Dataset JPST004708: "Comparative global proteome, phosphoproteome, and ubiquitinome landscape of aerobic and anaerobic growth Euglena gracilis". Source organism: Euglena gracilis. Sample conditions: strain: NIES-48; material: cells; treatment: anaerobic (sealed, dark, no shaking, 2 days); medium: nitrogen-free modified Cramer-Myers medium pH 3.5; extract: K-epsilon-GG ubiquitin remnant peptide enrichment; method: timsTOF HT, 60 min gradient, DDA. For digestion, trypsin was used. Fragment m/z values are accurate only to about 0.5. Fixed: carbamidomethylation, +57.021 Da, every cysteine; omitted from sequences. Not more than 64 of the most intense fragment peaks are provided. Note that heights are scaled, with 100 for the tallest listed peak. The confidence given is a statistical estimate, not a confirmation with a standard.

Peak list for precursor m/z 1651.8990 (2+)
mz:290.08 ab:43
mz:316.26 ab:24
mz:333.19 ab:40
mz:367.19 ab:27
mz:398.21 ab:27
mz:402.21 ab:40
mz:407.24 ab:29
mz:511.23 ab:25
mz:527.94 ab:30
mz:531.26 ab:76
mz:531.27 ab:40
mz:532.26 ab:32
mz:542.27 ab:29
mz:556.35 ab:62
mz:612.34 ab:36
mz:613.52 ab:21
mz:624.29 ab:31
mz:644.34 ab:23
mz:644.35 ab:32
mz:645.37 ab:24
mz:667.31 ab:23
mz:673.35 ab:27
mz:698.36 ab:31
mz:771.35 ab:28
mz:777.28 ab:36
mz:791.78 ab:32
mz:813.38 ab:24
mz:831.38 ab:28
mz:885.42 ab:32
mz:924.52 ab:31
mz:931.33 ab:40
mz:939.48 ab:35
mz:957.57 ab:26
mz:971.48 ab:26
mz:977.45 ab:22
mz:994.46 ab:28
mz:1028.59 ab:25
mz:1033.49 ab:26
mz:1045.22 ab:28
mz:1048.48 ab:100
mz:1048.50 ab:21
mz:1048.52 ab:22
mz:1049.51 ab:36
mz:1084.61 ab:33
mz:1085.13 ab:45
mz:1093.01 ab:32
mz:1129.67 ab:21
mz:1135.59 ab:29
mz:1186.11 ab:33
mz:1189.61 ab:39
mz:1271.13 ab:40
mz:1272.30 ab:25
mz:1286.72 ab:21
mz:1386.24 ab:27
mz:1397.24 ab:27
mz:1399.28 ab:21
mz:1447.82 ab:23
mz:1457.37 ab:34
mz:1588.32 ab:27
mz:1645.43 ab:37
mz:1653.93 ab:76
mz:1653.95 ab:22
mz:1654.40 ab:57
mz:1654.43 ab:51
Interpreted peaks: y3 at 402.21; y4 at 531.26; y5 at 644.35; y8 at 957.57; y9 at 1028.59; y10 at 1129.67; b8 at 977.45; b9 at 1048.48; b6-H2O at 771.35
Call: YFTTYLSTAPVVAVLWFTLTASLLIEINR, 0.90
Monoisotopic mass: 3301.8002 Da; Precursor mass error: -5.1 ppm; Explained intensity: 17%; Observed mass: 3301.783 Da; Order not shown by the fragments: Y1-T8, P10-L19, S22-L24, I27-R29